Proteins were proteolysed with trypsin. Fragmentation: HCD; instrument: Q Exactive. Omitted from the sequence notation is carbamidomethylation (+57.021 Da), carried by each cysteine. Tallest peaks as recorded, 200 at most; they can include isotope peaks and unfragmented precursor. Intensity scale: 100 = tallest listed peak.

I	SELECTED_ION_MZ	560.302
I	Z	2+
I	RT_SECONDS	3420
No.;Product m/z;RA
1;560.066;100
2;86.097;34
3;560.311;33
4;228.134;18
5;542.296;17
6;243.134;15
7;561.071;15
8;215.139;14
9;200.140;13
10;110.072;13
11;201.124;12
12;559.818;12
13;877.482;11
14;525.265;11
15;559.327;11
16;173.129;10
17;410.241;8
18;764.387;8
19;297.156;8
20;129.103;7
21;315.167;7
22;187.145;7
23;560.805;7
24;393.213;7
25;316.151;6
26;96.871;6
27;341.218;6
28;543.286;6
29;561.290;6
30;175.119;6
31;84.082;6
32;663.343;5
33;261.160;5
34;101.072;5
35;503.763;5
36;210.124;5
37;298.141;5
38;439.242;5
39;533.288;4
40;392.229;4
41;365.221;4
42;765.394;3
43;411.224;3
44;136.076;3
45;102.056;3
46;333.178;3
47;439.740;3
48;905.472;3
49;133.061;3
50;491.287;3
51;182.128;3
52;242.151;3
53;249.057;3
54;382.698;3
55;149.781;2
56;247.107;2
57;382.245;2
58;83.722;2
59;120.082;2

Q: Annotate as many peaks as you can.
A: y1 = 175.119, y4 = 491.287, y6 = 663.343, y7 = 764.387, y7^2 = 382.698, y8 = 877.482, y8^2 = 439.242, y9^2 = 503.763, b2 = 243.134, a2 = 215.139, K-NH3 immonium = 84.082, L/I immonium = 86.097, E immonium = 102.056, y8^2 isotope = 439.740, y7 isotope = 765.394

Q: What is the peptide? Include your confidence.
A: {"LELTGDTSKR": "high"}